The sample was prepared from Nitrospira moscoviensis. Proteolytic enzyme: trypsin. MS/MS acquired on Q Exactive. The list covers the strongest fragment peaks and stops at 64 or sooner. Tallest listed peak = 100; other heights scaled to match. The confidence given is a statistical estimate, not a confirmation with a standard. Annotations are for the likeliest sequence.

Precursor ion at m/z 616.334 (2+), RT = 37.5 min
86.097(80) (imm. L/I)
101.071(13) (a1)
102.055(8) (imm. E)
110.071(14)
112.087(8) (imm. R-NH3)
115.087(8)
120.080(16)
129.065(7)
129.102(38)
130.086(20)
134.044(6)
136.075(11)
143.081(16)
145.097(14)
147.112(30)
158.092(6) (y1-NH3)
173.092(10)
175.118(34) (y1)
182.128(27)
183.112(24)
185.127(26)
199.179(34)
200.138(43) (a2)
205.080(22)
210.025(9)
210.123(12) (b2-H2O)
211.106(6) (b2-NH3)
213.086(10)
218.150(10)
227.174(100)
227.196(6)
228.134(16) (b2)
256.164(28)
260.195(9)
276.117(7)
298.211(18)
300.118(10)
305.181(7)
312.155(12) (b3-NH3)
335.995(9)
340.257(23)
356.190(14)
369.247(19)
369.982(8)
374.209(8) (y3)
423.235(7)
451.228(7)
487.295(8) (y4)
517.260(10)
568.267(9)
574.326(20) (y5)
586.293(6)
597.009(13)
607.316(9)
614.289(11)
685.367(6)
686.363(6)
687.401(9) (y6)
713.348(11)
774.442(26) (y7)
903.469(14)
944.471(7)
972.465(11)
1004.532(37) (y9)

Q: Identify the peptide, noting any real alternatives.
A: QVTESLSLAQR 99%

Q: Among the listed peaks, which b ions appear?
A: b2.

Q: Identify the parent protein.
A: histidine kinase (NITMOv2_2688, A0A0K2GDR7), residues 399 to 409.

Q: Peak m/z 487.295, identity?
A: m/z 487.295 is identified as y4, representing the last 4 residues (LAQR), charge 1+.

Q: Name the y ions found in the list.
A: y1, y3, y4, y5, y6, y7 and y9.